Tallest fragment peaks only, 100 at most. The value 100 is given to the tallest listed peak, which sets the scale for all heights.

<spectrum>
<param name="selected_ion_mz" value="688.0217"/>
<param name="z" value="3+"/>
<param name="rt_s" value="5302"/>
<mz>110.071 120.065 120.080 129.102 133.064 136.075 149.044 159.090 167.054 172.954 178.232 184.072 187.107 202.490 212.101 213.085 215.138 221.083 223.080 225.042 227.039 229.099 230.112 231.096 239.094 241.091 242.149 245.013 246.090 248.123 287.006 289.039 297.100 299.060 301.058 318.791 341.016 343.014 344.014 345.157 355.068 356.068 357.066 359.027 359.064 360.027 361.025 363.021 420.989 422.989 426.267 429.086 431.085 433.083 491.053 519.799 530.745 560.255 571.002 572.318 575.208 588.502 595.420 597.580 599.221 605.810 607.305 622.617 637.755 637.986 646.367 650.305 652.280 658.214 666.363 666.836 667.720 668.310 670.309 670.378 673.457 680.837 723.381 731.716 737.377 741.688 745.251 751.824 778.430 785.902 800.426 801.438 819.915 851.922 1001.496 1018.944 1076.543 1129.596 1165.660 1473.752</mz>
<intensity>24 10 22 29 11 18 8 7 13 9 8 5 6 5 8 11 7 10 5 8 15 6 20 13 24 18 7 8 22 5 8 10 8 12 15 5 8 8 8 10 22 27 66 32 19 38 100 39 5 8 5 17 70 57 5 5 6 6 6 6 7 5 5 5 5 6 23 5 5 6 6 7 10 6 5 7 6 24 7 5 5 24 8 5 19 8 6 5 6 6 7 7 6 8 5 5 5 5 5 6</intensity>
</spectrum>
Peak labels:
y1 120.065
y2 248.123
b2 246.090
b3 345.157
b5 572.318
b7 800.426
b9 1076.543
b10(2+) 607.305
b11(2+) 680.837
b12 1473.752
b12(2+) 737.377
b13(2+) 785.902
y2-18 230.112
y2-17 231.096
imm(H) 110.071
imm(F) 120.080
Match: MNVKVLDFEHFLPMLQT
Probability correct: 99%
Modified residues: none; Molecular formula: C95H148N22O25S2; Calculated monoisotopic mass: 2061.0427 Da; Matched intensity: 17%; Bond coverage: 11 of 16; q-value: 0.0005; From protein: Myosin light polypeptide 6 (MYL6, P60660); Observed mass: 2061.043 Da; Order not shown by the fragments: M1-N2, K4-V5, L6-D7, F8-E9, M14-L15

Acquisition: The sample was prepared from Homo sapiens. Conditions of this sample: material: tumor tissue; clinical group: clear cell renal cell carcinoma; extract: HLA class II peptides (Tü39 and L243 immunoprecipitation). Undigested sample; no protease applied. Spectra from LTQ Orbitrap, fragmentation method HCD.